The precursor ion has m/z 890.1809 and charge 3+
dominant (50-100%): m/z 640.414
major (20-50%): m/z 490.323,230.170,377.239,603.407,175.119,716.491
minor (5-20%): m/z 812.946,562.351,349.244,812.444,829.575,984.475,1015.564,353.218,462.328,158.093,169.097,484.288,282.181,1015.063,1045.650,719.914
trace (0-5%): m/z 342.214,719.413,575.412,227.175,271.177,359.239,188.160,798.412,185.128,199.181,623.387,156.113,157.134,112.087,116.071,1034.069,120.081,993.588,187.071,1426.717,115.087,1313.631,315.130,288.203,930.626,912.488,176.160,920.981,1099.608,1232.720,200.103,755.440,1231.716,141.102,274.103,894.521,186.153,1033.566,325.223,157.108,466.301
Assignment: (tmt)-FLILITDGEAQDIVRDPAIALR [50%]; alternatively (tmt)-FLILITDGEAQDIVRDPALALR [50%]
These differ only by I and L, which have the same mass.
Neutral mass: 2667.521 Da
Interpreted peaks for the leading candidate: 112.087 [immonium R-NH3]; 120.081 [immonium F]; 141.102 [internal PA-CO]; 157.108 [y1-H2O+]; 157.134 [internal AI-CO]; 158.093 [y1-NH3+]; 169.097 [internal PA]; 175.119 [y1+]; 185.128 [internal AI]; 187.071 [internal GE]; 199.181 [internal LI-CO]; 200.103 [internal AQ]; 227.175 [internal LI]; 230.170 [whole tag]; 271.177 [y2-NH3+]; 274.103 [internal TDG]; 282.181 [internal PAI]; 288.203 [y2+]; 315.130 [internal AQD]; 342.214 [y3-NH3+]; 349.244 [a1+]; 353.218 [internal PAIA]; 359.239 [y3+]; 377.239 [b1+]; 462.328 [a2+]; 466.301 [internal PAIAL]; 484.288 [internal DIVR]; 490.323 [b2+]; 562.351 [y10++]; 575.412 [a3+]; 603.407 [b3+]; 623.387 [y6-NH3+]; 640.414 [y6+]; 716.491 [b4+]; 719.413 [y13++]; 719.914 [y13++ isotope]; 755.440 [y7+]; 812.444 [y15++]; 812.946 [y15++ isotope]; 829.575 [b5+]; 894.521 [y8-NH3+]; 930.626 [b6+]; 993.588 [y9-NH3+]; 1015.063 [b16++]; 1015.564 [b16++ isotope]; 1033.566 [y19++]; 1034.069 [y19++ isotope]; 1045.650 [b7+]; 1231.716 [b9+]; 1232.720 [b9+ isotope]

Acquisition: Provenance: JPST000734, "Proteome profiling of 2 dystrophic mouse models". The sample was taken from Mus musculus. Protein cleavage by trypsin. Instrument used: Q Exactive. Fragmentation used: HCD.